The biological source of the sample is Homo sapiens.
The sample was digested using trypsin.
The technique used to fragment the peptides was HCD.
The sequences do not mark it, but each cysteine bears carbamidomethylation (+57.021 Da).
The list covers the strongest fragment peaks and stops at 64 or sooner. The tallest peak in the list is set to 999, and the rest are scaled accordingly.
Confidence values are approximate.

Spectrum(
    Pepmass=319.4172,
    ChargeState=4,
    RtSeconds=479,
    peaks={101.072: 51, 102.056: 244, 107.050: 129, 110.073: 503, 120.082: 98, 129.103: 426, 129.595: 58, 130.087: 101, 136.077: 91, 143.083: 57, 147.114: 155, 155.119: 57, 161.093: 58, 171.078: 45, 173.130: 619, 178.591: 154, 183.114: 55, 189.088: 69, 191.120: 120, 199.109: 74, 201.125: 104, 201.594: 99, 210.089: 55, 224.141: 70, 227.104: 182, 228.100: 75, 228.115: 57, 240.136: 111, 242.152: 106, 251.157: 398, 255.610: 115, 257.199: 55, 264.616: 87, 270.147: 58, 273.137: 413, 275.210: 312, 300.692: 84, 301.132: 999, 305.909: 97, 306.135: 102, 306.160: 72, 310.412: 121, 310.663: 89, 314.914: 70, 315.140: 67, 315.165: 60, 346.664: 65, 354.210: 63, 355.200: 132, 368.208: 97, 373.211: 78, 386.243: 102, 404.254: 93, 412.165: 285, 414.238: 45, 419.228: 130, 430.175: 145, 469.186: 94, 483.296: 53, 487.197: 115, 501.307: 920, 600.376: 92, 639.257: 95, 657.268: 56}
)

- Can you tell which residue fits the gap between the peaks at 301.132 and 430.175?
  The gap is 129.043, which matches glutamate (E), residue mass 129.043.

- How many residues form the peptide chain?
  11 residues in total.

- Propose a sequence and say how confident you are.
  HYEGSTVPEKK (confidence 99%)

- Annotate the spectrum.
  immonium E at 102.056; immonium H at 110.073; y1-H2O at 129.103; y2-NH3++ at 129.595; y1-NH3 at 130.087; immonium Y at 136.077; y1 at 147.114; internal ST-CO at 161.093; internal ST-H2O at 171.078; internal TV-CO at 173.130; internal TV-H2O at 183.114; internal ST at 189.088; internal PE-CO at 199.109; internal TV at 201.125; internal PE at 227.104; y4-H2O++ at 242.152; y4++ at 251.157; y2-H2O at 257.199; a2 at 273.137; y2 at 275.210; y5++ at 300.692; b2 at 301.132; precursor-H2O++++ at 314.914; precursor-H2O++++ isotope at 315.165; internal PEK at 355.200; y3-H2O at 386.243; y3 at 404.254; b3-H2O at 412.165; y8-H2O++ at 414.238; b3 at 430.175; b4-H2O at 469.186; y4-H2O at 483.296; b4 at 487.197; y4 at 501.307; y5 at 600.376; b6-H2O at 657.268

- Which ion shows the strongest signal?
  m/z 301.132 is due to b2, that is, the first 2 residues (HY), charge 1+.

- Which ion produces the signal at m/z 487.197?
  m/z 487.197 is b4: the first 4 residues (HYEG), charge 1+.